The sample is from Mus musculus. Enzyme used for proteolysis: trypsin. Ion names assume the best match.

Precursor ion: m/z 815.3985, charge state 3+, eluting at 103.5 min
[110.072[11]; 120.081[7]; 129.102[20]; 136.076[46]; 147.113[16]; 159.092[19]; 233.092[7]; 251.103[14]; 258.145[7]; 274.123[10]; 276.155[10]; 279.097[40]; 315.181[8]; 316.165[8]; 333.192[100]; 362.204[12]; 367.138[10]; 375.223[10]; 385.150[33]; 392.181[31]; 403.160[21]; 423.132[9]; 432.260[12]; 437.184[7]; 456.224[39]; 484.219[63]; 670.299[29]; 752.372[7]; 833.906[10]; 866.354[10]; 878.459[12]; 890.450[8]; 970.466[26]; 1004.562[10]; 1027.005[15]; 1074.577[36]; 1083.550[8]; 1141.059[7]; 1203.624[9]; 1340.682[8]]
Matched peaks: 147.113 is y1, 362.204 is y3, 878.459 is y8, 1074.577 is y10, 1203.624 is y11, 1340.682 is y12, 752.372 is y13^2, 833.906 is y14^2, 890.450 is y15^2, 970.466 is y16^2, 1027.005 is y17^2, 1083.550 is y18^2, 1141.059 is y19^2, 279.097 is b2, 392.181 is b3, 129.102 is y1-18, 258.145 is y2-17, 251.103 is a2, 274.123 is internal LC(+57.02), 437.184 is internal C(+57.02)LY, 110.072 is imm. H, 136.076 is imm. Y
Shortlist:
1. YDLLC(+57.02)LYYHEPVSSDKVSQK: high
Modifications: carbamidomethylation on C5 | Monoisotopic mass: 2443.1730 Da | Share of listed intensity explained: 47% | Cleavages seen: 13 of 19 | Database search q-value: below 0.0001 | Measured neutral mass: 2443.174 Da | Stretches of unproven order: P11-V12, S13-V17, S18-Q19